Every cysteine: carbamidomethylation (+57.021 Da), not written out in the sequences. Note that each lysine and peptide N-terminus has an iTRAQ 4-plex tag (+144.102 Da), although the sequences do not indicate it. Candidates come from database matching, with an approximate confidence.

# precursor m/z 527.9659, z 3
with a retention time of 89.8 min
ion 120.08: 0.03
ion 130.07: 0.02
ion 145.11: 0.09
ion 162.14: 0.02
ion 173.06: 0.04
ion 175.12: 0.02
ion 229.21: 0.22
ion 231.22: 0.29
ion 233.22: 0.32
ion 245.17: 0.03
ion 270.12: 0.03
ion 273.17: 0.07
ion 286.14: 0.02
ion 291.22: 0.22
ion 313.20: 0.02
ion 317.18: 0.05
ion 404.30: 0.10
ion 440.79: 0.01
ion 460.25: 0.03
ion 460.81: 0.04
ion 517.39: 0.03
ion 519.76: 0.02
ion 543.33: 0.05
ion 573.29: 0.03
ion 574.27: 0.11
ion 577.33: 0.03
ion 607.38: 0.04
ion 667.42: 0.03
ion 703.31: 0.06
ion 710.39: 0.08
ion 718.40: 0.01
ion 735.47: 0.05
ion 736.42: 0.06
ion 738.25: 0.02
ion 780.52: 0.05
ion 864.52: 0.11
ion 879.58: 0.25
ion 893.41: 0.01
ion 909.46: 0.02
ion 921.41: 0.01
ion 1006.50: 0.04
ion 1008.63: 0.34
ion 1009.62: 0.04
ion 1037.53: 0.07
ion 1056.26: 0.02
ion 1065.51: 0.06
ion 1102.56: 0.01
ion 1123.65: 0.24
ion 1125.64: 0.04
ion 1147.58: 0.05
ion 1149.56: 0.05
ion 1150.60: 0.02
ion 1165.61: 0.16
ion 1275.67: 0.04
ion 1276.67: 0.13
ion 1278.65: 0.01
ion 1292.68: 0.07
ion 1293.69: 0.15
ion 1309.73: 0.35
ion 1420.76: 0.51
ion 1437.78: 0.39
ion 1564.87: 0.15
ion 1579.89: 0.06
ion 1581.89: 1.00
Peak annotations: nothing assigned
Call: not identified
Observed mass: 1580.876 Da

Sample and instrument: Taxonomy: Neisseria gonorrhoeae. Experimental condition: material: cells; medium: GC agar; time: 20 h growth; extract: whole-cell lysate, tryptic peptides; itraq channels: reference strain ATCC 49226 (114) and three cephalosporin-resistant clinical isolates (115, 116, 117). Protein cleavage by trypsin. Data were collected on Q Exactive.